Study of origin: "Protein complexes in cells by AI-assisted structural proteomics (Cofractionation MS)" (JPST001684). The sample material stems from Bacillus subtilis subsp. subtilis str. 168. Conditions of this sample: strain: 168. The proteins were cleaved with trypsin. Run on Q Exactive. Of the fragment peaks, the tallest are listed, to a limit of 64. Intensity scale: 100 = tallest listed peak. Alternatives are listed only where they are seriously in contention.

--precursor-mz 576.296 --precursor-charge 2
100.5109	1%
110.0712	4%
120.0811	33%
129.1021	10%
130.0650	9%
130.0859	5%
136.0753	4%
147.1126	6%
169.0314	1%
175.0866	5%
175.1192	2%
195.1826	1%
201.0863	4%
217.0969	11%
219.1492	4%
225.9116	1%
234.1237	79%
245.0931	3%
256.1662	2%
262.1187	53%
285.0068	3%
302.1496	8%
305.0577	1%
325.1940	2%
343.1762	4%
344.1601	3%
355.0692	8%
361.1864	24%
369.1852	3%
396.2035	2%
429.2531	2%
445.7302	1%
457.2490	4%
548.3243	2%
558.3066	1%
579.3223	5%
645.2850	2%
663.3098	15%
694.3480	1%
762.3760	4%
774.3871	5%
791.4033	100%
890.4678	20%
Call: NFVPDRFEK
Match probability: 0.99
Modifications: none | Calculated monoisotopic mass: 1150.5771 Da | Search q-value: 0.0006 | Source protein: Valine--tRNA ligase (valS, Q05873) | Protein's organism: Bacillus subtilis | Measured neutral mass: 1150.577 Da | Termini: one end was not made by the enzyme | Order not fixed by the main ion series: N1-F2, R6-E8
Assigned peaks:
120.0811 → immonium F
129.1021 → y1-H2O
130.0859 → y1-NH3
147.1126 → y1
234.1237 → a2
245.0931 → b2-NH3
262.1187 → b2
343.1762 → b3-H2O
344.1601 → b3-NH3
361.1864 → b3
369.1852 → int. PDR
396.2035 → y6++
579.3223 → y4
694.3480 → y5
791.4033 → y6
890.4678 → y7